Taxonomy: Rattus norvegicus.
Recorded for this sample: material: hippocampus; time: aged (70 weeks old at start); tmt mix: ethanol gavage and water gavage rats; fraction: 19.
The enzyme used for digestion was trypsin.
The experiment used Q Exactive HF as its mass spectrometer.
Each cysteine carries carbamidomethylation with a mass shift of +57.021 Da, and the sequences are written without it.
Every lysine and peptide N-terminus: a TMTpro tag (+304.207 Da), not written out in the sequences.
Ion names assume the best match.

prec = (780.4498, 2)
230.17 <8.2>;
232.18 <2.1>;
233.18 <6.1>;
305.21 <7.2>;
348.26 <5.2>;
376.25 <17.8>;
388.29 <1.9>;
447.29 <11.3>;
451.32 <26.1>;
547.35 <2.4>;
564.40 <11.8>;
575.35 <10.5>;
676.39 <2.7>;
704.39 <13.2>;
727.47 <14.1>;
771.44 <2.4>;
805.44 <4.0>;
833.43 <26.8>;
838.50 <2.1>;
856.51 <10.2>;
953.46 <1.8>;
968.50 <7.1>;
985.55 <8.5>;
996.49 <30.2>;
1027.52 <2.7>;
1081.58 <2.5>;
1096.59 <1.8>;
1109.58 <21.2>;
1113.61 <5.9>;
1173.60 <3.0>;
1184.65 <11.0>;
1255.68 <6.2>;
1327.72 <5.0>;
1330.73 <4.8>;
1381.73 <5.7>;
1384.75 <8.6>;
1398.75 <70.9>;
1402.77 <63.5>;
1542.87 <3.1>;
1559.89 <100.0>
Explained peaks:
y1+ +K	451.32
y2+ +I	564.40
y3+ +Y	727.47
y4+ +E	856.51
y5+ +E	985.55
y6+ +Q	1113.61
y7+ +A	1184.65
b1+ +A	376.25
b2+ +A	447.29
b3+ +Q	575.35
b4+ +E	704.39
b5+ +E	833.43
b6+ +Y	996.49
b7+ +I	1109.58
y4-H2O+	838.50
y6-NH3+	1096.59
a1+	348.26
a3+	547.35
a4+	676.39
a5+	805.44
a6+	968.50
a7+	1081.58
precursor-H2O++	771.44
precursor+	1559.89
tag ion	305.21
Peptide call: AAQEEYIK
Est. probability: 99%
Modifications: only the fixed ones
Molecular formula: C58[13C]14H116N12[15N]4O21
Theoretical neutral mass: 1558.8852 Da
Error: -0.1 ppm
Bond coverage: 7 of 7
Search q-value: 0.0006
Measured neutral mass: 1558.885 Da